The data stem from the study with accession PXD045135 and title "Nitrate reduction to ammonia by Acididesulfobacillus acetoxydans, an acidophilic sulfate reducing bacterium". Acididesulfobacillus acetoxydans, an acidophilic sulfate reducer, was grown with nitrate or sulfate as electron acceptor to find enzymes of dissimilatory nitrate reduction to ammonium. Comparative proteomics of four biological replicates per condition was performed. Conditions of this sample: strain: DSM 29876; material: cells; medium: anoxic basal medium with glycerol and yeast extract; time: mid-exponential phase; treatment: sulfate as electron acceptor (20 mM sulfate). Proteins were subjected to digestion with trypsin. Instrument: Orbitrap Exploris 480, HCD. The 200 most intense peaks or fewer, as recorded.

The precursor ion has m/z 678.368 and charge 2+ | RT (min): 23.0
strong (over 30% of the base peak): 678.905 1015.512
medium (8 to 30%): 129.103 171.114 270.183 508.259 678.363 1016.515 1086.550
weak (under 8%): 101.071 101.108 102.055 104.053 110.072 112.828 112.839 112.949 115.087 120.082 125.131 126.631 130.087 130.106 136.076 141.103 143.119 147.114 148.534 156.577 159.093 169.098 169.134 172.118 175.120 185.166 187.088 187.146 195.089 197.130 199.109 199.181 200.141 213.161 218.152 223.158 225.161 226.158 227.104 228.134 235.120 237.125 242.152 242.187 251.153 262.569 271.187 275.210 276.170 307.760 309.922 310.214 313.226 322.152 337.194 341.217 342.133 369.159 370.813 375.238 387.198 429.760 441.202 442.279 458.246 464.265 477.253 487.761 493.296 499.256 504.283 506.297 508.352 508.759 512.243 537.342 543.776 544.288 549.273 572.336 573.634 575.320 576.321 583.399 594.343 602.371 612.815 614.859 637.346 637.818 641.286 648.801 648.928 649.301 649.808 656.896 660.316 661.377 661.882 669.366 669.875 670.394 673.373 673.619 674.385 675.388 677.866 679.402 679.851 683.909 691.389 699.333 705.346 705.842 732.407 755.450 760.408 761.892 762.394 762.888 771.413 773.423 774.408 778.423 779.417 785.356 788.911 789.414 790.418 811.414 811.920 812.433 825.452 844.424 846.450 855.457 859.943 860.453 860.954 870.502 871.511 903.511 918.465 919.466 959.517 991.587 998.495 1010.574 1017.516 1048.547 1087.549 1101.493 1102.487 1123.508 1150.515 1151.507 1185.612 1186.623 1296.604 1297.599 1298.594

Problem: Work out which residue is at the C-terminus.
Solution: Arginine (R).

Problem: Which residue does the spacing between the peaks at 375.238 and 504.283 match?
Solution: Subtraction gives 129.045, which matches the residue mass of glutamate (E) (129.043).

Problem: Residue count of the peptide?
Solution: Number of residues: 13.

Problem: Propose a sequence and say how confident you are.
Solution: GIVAPEDVAEVTR [very high]

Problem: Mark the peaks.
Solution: Imm-E (102.055), internal-AP-CO (141.103), a2 (143.119), internal-AP (169.098), b2 (171.114), b2 iso1 (172.118), y1 (175.120), internal-IV-CO (185.166), internal-PE-CO (199.109), internal-IV (213.161), internal-PE (227.104), a3 (242.187), b3 (270.183), b3 iso1 (271.187), y2 (276.170), a4 (313.226), b4 (341.217), internal-PED (342.133), y3 (375.238), internal-PEDV (441.202), y9-H2O++ (499.256), y4 (504.283), y9++ (508.259), y9++ iso1 (508.759), y10++ (543.776), y5 (575.320), y5 iso1 (576.321), internal-PEDVAE (641.286), precursor-H2O++ (669.366), y6 (674.385), y6 iso1 (675.388), precursor++ (678.363), y7-H2O (771.413), y7 (789.414), y7 iso1 (790.418), y8 (918.465), y8 iso1 (919.466), y9-NH3 (998.495), y9 (1015.512), y9 iso1 (1016.515), y9 iso2 (1017.516), y10 (1086.550), y10 iso1 (1087.549), y11 (1185.612), y11 iso1 (1186.623)

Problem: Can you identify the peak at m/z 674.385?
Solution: Assignment for m/z 674.385: y6, i.e. the last 6 residues (VAEVTR), charge 1+.

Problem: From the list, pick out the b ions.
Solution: b2, b3 and b4.

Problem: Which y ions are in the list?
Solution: y1, y2, y3, y4, y5, y6, y7, y8, y9, y10 and y11.

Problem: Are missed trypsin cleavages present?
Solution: The peptide contains none.